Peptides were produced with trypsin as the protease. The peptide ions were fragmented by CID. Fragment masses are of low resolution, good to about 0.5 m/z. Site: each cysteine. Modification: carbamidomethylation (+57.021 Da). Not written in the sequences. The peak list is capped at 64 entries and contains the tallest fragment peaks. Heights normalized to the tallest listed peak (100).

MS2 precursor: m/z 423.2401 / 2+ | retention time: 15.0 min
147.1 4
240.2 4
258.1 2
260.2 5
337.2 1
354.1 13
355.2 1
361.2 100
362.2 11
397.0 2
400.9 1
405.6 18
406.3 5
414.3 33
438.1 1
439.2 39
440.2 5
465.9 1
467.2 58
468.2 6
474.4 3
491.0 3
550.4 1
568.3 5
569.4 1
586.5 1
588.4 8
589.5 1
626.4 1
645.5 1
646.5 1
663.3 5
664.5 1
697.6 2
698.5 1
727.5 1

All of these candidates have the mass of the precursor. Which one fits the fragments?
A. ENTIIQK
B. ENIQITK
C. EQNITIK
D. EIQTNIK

EQNITIK, candidate C. How many b and y ions match? 1 for A, 2 for B, 7 for C and 3 for D.

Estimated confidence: 0.99
Fragment annotation: 361.2 y3, 467.2 b4-H2O, 414.3 prec-H2O²⁺, 354.1 b3-H2O, 362.2 y3 isotope, 588.4 y5, 260.2 y2, 568.3 b5-H2O, 240.2 b2-H2O, 147.1 y1, 474.4 y4, 589.5 y5 isotope, 569.4 b5-H2O isotope